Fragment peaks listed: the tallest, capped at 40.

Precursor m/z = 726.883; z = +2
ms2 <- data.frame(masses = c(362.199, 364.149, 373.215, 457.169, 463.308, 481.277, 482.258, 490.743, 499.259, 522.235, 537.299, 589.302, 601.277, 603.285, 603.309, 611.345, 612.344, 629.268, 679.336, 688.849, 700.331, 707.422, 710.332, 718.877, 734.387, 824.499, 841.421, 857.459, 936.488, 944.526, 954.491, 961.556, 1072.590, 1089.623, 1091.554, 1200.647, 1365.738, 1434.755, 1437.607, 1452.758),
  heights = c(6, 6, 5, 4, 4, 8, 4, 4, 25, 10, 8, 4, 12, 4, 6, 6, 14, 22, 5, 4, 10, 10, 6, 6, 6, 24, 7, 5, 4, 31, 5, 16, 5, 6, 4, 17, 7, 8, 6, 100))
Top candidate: SFEQHVLLHTGGK
Certainty: 99%
Mods: none
Molecular formula: C65H101N19O19
Bonds covered: 7 of 12
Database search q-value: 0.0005
Specificity: one end was not made by the enzyme
Residues the ladder does not order: F2-E3, V6-L7, T10-K13
Matched peaks: 362.199 -> y4, 499.259 -> y5, 612.344 -> y6, 824.499 -> y8, 961.556 -> y9, 481.277 -> y9^2, 1089.623 -> y10, 1365.738 -> y12, 364.149 -> b3, 629.268 -> b5, 841.421 -> b7, 954.491 -> b8, 1091.554 -> b9, 707.422 -> y7-18, 944.526 -> y9-17, 1072.590 -> y10-17, 1200.647 -> y11-18, 710.332 -> b6-18, 936.488 -> b8-18, 1452.758 -> prec

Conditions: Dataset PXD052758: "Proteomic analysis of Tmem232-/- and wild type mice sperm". The sample under study is from Mus musculus. The study asks how loss of the transmembrane protein TMEM232 causes immotile, malformed sperm and male infertility in mice. Sperm from caudal epididymides of three Tmem232 knockout and three wild-type adult mice were compared by TMT-labelled quantitative proteomics. Recorded for this sample: material: sperm from caudal epididymis; time: 8 weeks old; multiplexed genotypes: Tmem232 knockout and wild type. Cleaved with trypsin. Recorded on timsTOF Pro. Processing: isotope clusters collapsed and converted to charge 1; other peaks left as measured.